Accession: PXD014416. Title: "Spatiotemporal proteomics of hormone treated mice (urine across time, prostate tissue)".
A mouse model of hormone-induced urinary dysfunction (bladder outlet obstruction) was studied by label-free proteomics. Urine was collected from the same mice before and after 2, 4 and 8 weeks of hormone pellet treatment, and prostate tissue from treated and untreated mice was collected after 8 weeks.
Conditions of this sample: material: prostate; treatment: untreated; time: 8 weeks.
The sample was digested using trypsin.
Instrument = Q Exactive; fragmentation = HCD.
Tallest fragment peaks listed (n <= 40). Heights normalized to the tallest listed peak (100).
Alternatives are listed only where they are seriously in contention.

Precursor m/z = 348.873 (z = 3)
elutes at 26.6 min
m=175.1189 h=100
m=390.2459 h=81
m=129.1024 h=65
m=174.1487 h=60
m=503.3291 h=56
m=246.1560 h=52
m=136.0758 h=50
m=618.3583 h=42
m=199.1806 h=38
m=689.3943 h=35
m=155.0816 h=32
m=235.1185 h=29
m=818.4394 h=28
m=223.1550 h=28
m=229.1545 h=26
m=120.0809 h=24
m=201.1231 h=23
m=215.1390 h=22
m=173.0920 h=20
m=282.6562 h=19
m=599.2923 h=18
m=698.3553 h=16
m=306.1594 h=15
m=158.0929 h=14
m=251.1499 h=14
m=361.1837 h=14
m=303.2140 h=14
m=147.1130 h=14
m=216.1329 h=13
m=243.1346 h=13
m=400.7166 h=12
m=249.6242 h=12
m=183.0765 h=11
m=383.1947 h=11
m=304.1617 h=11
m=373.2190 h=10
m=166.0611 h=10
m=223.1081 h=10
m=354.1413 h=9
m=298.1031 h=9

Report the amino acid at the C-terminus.
Arginine [R].

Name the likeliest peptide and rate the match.
LIEADISKR, 99%

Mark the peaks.
158.0929 (y1-NH3), 175.1189 (y1), 199.1806 (a2), 303.2140 (y2), 373.2190 (y3-NH3), 390.2459 (y3), 400.7166 (y7-H2O^2+), 503.3291 (y4), 618.3583 (y5), 689.3943 (y6), 818.4394 (y7)

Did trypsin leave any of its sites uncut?
Uncut after K8; total 1.

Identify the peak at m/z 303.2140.
The signal at m/z 303.2140 is annotated y2: the last 2 residues (KR), charge 1+.

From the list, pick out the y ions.
y1, y2, y3, y4, y5, y6 and y7.